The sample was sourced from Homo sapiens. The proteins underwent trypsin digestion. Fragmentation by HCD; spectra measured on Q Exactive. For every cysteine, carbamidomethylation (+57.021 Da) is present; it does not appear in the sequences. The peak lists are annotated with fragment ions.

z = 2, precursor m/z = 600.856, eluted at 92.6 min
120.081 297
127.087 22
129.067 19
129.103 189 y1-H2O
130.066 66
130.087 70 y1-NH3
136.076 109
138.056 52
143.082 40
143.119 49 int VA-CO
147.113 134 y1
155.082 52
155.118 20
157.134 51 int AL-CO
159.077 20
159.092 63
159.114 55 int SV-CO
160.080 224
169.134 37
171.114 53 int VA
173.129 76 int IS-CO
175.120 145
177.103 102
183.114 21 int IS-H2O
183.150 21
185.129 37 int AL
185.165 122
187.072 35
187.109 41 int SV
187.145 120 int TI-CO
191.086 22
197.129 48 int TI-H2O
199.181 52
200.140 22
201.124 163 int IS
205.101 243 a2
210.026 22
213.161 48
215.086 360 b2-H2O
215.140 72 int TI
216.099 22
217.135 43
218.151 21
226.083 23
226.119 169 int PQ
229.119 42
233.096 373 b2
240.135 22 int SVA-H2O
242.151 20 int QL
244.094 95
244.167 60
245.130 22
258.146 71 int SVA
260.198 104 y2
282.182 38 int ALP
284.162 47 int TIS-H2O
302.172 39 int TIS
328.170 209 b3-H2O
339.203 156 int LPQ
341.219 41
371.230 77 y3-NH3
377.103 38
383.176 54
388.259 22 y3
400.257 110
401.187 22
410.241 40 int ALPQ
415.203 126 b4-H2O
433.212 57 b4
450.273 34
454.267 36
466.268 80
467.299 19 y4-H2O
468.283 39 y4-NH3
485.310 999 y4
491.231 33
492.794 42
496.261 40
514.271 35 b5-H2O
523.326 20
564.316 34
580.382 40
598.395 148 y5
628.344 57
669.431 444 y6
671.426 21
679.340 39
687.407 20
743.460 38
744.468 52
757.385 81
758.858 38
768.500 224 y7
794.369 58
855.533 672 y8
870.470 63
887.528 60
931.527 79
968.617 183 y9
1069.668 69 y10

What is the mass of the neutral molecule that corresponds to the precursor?
Subtract 1.00728 from the m/z and multiply the result by 2: 1199.697 Da.

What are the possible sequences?
MTISVALPQLK
Posterior probability: 0.99

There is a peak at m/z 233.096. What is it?
Ion: b2. m/z: 233.096. Corresponds to the first 2 residues (MT), charge 1+.

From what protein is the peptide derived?
A-kinase anchor protein 17A (AKAP17A, Q02040), residues 30 to 40.